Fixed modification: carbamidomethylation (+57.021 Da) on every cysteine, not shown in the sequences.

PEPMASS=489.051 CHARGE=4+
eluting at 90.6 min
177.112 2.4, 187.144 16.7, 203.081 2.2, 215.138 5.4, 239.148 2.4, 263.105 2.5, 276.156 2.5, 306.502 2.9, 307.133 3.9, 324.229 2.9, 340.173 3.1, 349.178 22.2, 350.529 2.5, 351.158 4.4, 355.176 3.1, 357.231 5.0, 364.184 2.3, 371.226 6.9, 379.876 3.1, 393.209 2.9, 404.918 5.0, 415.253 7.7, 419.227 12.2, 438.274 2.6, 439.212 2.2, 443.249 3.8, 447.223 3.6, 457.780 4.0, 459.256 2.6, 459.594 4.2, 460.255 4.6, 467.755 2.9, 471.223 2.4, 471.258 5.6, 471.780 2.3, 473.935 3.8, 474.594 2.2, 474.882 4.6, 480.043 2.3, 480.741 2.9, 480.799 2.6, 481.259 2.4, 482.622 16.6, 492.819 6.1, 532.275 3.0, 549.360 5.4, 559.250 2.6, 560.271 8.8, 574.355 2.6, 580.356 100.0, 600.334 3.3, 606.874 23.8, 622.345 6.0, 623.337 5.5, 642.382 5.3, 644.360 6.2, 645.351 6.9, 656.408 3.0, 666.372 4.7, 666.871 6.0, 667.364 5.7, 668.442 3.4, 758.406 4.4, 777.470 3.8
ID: TIGKEIVDLALDRIRKL
Estimated confidence: good
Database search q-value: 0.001
Observed mass: 1952.175 Da
Fragment assignments: a2 = 187.144, b2 = 215.138, b7^2+ = 371.226, y10^3+ = 404.918, y8^2+ = 492.819, y9^2+ = 549.360, y15^3+ = 580.356, y10^2+ = 606.874, b6 = 642.382, y11^2+ = 656.408, y13^2+ = 777.470

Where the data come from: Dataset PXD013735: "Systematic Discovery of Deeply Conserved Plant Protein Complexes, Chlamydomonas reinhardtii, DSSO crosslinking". The analysed material came from Chlamydomonas reinhardtii. Recorded for this sample: run type: fraction series; strain: UTEX 90; material: whole-cell native extract; treatment: DSSO crosslinking (0.5 mM, 1 hour); extract: size exclusion chromatography fraction of native extract; fraction: SEC fraction 6. Digest: chymotrypsin. The spectra come from Orbitrap Fusion Lumos, and fragmentation was by CID.